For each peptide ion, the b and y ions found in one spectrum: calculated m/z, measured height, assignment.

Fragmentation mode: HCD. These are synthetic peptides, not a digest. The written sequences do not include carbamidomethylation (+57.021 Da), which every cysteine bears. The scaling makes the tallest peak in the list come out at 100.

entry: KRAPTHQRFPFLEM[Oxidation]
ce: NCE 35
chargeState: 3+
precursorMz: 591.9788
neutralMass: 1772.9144
mz: [166.053,285.203,295.096,346.204,356.240,408.180,410.233,488.283,561.818,610.344,652.301,683.878,691.400,740.420,804.942,819.458,823.417,955.471]
int: [100,4,10,7,2,3,4,13,11,5,1,48,2,29,34,1,2,2]
annotation: ["y1","b2","y2","b6^2","b3","y3","b7^2","b8^2","b9^2","b10^2","y5","b11^2","b6","b12^2","b13^2","b7","y13^2","y7"]

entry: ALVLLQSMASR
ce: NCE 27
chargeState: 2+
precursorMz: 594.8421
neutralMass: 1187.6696
mz: [175.119,185.128,262.151,284.197,333.188,396.705,397.281,453.247,464.229,502.781,510.365,551.261,638.424,679.319,725.456,792.403,905.487,1004.556]
int: [6,63,7,79,14,6,40,8,21,15,15,65,6,93,2,100,97,40]
annotation: ["y1","b2","y2","b3","y3","y7^2","b4","y8^2","y4","y9^2","b5","y5","b6","y6","b7","y7","y8","y9"]

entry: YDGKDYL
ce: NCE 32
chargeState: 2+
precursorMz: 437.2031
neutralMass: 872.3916
mz: [132.102,279.098,295.165,464.214,538.287,579.241,595.309,710.336,742.304]
int: [43,46,11,46,23,100,66,90,11]
annotation: ["y1","b2","y2","b4","y4","b5","y5","y6","b6"]

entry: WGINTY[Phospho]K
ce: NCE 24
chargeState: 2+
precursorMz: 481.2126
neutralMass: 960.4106
mz: [147.113,244.108,357.192,359.662,390.142,471.235,491.190,605.233,718.317,775.339,815.312]
int: [7,40,8,4,13,2,18,72,39,100,1]
annotation: ["y1","b2","b3","y5^2","y2","b4","y3","y4","y5","y6","b6"]